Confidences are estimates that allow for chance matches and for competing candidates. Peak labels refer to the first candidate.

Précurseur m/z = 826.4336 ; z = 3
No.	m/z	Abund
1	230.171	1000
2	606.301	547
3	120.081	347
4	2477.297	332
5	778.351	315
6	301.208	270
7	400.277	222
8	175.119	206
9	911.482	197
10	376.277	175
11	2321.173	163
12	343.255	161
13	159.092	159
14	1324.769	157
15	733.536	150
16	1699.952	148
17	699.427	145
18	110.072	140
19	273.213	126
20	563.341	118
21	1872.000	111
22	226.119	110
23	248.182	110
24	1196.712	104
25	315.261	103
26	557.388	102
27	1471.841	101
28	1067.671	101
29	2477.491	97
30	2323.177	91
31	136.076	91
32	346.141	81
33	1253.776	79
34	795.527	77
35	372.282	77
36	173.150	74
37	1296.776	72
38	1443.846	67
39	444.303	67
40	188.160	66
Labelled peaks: 175.12 y1 +R, 606.30 y5, 778.35 y7 +GD, 301.21 b1 +[TMT6plex]-A, 400.28 b2 +V, 563.34 b3 +Y, 1067.67 b5 +FK[TMT6plex], 1196.71 b6 +E, 1324.77 b7 +Q, 1471.84 b8 +F, 1699.95 b10 +LD, 1872.00 b12 +GD, 273.21 a1, 372.28 a2, 1296.78 a7, 1443.85 a8, 2477.30 precursor, 120.08 Imm-F, 136.08 Imm-Y, 159.09 Imm-W, 230.17 cleaved tag
Peptide: [TMT6plex]-AVYFK[TMT6plex]EQFLDGDGWTSR
ID confidence: 0.99
Runners-up: -
Mods: a TMT 6/10/11-plex tag on the N-terminus and a TMT 6/10/11-plex tag on K5
Chemical formula: C109[13C]8H171N25[15N]2O32
Precursor error: -0.1 ppm
Matched intensity: 68%
Cleavages seen: 10 of 16
Protein: Calreticulin (CALR, P27797)
Species: Homo sapiens
Precursor neutral mass: 2476.279 Da
Peptide ends: one end was not made by the enzyme

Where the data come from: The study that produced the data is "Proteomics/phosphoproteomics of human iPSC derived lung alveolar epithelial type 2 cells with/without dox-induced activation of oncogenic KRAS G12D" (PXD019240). Source species: Homo sapiens. Sample conditions: strain: iPSC line with NKX2-1 GFP and SFTPC tdTomato reporters; material: iPSC-derived alveolar epithelial type 2 cells; genotype: doxycycline-inducible KRAS G12D in AAVS1; extract: whole proteome; tmt mix: doxycycline vs vehicle. Proteolysis: trypsin. What were the spectra measured on? Q Exactive HF-X. Fragments with a clear isotope pattern were recalculated as singly charged ions.